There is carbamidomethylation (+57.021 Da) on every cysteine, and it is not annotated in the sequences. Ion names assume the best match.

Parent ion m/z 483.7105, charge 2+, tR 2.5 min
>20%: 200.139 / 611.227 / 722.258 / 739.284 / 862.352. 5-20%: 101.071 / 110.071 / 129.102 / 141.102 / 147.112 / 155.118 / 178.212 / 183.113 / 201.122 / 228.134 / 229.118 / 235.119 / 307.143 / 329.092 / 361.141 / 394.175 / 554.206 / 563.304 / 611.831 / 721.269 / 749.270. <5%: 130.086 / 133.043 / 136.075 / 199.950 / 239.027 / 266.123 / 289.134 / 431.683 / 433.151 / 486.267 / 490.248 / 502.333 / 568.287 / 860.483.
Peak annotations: 147.112 is y(1) +K; 307.143 is y(2) +C; 394.175 is y(3) +S; 554.206 is y(4) +C; 611.227 is y(5) +G; 739.284 is y(6) +Q; 228.134 is b(2) +NI; 129.102 is y(1)-H2O; 130.086 is y(1)-NH3; 289.134 is y(2)-H2O; 721.269 is y(6)-H2O; 722.258 is y(6)-NH3; 361.141 is y(6)-H2O(2+); 200.139 is a(2); 433.151 is int(QGCS); 101.071 is imm Q; 133.043 is imm C(cam)
Best match: NIQGCSCK
Match confidence: very strong, 99%
Modifications: only the fixed ones; Molecular formula: C36H63N13O14S2; Error: +0.6 ppm; Backbone bonds with an ion: 6 of 7; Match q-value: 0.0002

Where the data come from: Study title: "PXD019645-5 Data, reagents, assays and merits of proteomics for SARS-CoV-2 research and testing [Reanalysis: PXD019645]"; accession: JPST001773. Protein digestion was performed with trypsin. Instrument for these spectra: Orbitrap Fusion Lumos.